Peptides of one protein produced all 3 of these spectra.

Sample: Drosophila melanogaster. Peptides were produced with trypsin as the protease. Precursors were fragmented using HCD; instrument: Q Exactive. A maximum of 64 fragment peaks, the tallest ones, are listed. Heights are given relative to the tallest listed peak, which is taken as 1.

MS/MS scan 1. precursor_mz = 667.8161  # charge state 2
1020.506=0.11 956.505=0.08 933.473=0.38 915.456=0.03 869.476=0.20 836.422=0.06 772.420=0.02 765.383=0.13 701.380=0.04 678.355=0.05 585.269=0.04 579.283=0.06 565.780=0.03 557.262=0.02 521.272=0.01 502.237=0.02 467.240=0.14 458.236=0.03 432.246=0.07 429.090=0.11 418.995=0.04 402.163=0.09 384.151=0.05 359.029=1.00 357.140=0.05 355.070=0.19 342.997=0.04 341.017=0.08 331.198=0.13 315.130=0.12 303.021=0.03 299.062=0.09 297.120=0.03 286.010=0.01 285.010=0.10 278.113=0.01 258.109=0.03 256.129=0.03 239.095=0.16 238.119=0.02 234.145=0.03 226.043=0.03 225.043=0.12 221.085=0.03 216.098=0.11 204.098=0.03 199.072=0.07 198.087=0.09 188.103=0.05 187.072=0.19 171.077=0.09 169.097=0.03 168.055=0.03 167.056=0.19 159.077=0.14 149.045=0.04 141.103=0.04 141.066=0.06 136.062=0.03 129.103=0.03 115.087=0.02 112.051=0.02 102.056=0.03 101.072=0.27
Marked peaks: 101.072 is imm Q, 102.056 is imm E, 129.103 is y1-18, 159.077 is a2, 187.072 is b2, 234.145 is y2, 238.119 is SPA-18 internal, 256.129 is SPA internal, 297.120 is b3-18, 315.130 is b3, 331.198 is y3, 384.151 is b4-18, 402.163 is b4, 432.246 is y4, 458.236 is y9-18^2, 467.240 is y9^2, 502.237 is y10-17^2, 565.780 is y11-18^2, 579.283 is y5, 678.355 is y6, 701.380 is y7-64, 765.383 is y7, 772.420 is y8-64, 836.422 is y8, 869.476 is y9-64, 915.456 is y9-18, 933.473 is y9, 956.505 is y10-64, 1020.506 is y10
Match: GEQSPASVM[+15.9949]TPSK
Confidence: very strong

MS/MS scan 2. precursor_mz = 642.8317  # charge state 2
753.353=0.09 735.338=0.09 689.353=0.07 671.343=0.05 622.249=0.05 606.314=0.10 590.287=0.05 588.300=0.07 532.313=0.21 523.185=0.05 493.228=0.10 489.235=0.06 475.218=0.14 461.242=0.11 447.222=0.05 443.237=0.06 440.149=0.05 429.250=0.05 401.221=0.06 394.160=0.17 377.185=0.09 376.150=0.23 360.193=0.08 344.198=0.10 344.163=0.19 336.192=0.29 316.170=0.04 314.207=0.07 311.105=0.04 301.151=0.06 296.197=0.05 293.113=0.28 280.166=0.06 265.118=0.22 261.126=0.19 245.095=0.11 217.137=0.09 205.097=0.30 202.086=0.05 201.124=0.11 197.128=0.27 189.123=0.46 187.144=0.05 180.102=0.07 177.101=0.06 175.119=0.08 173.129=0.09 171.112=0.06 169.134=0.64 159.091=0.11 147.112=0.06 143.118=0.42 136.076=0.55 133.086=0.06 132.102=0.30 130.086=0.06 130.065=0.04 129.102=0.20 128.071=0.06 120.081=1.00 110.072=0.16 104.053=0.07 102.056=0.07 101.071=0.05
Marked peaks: 102.056 is imm E, 104.053 is imm M, 120.081 is imm F, 132.102 is y1, 136.076 is imm Y, 169.134 is PV-28 internal, 171.112 is y2-18, 173.129 is TV-28 internal, 177.101 is FG-28 internal, 189.123 is y2, 197.128 is PV internal, 201.124 is TV internal, 205.097 is FG internal, 245.095 is M[+15.9949]P internal, 261.126 is IM[+15.9949] internal, 265.118 is a2, 293.113 is b2, 296.197 is TVI-18 internal, 314.207 is TVI internal, 336.192 is y3, 344.163 is M[+15.9949]PV internal, 344.198 is PVF internal, 360.193 is VIM[+15.9949] internal, 376.150 is b3-18, 394.160 is b3, 401.221 is PVFG internal, 461.242 is TVIM[+15.9949] internal, 475.218 is b4-18, 493.228 is b4, 532.313 is y5, 588.300 is b5-18, 606.314 is b5, 689.353 is b6-64, 735.338 is b6-18, 753.353 is b6
Match: YETVIM[+15.9949]PVFGI
Confidence: very strong

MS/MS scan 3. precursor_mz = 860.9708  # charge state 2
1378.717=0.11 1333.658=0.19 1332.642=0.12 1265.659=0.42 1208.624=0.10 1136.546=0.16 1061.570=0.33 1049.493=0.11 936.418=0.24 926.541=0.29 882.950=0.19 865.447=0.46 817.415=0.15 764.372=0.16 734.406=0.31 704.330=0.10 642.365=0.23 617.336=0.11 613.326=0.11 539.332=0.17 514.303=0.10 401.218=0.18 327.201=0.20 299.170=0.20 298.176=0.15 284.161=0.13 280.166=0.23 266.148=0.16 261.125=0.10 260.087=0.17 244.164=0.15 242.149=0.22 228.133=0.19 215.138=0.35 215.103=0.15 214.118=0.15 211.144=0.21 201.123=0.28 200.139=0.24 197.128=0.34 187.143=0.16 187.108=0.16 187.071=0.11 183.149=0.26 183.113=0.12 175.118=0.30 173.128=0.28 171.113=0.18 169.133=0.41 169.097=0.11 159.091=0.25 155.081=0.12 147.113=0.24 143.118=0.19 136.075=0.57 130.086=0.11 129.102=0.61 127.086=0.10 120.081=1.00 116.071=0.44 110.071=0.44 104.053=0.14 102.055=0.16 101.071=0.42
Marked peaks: 101.071 is imm Q, 102.055 is imm E, 104.053 is imm M, 116.071 is y1, 120.081 is imm F, 136.075 is imm Y, 197.128 is y2-18, 215.138 is y2, 299.170 is GIQ internal, 401.218 is PVFG internal, 514.303 is PVFGI internal, 734.406 is b6, 865.447 is b7, 1061.570 is b9, 1208.624 is b10, 1265.659 is b11
Match: KYETVIMPVFGIQVP
Confidence: very strong

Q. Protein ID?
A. FACT complex subunit spt16 (dre4, Q8IRG6).

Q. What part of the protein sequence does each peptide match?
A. GEQSPASVMTPSK (411-423), KYETVIMPVFGIQVP (540-554), YETVIMPVFGI (541-551).

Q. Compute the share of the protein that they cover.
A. Out of 1083 residues, 28; that is 3%.